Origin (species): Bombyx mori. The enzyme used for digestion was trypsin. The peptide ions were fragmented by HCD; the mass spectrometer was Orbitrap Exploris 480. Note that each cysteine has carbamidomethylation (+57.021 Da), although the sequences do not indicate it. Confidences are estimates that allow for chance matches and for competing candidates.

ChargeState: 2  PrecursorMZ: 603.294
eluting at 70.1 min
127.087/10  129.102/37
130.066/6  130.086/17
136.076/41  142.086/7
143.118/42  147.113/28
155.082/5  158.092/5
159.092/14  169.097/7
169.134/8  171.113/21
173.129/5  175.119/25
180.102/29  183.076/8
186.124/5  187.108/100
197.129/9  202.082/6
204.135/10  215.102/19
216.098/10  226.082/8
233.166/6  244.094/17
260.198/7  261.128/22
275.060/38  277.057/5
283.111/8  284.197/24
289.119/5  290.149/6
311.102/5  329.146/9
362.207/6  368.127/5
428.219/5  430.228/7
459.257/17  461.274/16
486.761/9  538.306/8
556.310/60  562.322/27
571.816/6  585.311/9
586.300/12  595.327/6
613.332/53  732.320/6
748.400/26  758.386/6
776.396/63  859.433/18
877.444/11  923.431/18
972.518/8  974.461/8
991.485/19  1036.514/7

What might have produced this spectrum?
DVNEWTSNLK
Probability: 99%
Close rivals: none in contention

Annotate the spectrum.
- 129.102: y(1)-H2O
- 130.086: y(1)-NH3
- 147.113: y(1)
- 159.092: immonium W
- 187.108: a(2)
- 215.102: b(2)
- 260.198: y(2)
- 329.146: b(3)
- 461.274: y(4)
- 562.322: y(5)
- 748.400: y(6)
- 859.433: y(7)-H2O
- 877.444: y(7)
- 974.461: y(8)-NH3
- 991.485: y(8)
Probably mixed in: GILM(ox)YGPPGTGK, 2+, precursor 603.81. Ions: b(2) 171.113, y(2) 204.135, b(3) 284.197, y(4) 362.207, y(5) 459.257, y(6) 556.310, y(7) 613.332, y(8) 776.396, y(9) 923.431, y(10) 1036.514